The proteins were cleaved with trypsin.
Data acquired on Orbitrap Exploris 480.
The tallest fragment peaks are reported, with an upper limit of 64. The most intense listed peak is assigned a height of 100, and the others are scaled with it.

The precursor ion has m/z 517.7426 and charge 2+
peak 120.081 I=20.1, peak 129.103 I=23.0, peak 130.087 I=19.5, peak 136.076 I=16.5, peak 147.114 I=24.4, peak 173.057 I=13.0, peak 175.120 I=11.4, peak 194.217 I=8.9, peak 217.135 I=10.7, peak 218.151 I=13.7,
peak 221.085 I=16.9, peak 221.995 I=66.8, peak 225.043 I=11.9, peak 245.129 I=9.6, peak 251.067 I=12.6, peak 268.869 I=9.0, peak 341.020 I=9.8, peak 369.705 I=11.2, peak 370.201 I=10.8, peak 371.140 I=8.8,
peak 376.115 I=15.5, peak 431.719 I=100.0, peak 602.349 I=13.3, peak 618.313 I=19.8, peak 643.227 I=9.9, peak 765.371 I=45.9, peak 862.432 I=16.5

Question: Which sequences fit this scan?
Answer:
  GDPFDEGVAK (0.99)

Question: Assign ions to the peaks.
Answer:
immonium F 120.081
y1-H2O 129.103
y1-NH3 130.087
y1 147.114
b2 173.057
int(PF-CO) 217.135
y2 218.151
int(PF) 245.129
y8^2 431.719
y6 618.313
y7 765.371
y8 862.432

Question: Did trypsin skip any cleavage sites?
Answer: None.

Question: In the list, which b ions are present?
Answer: b2.

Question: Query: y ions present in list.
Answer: y1, y2, y6, y7 and y8.

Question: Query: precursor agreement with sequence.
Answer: The calculated value is m/z 517.7431, and the resulting error is -1.0 ppm.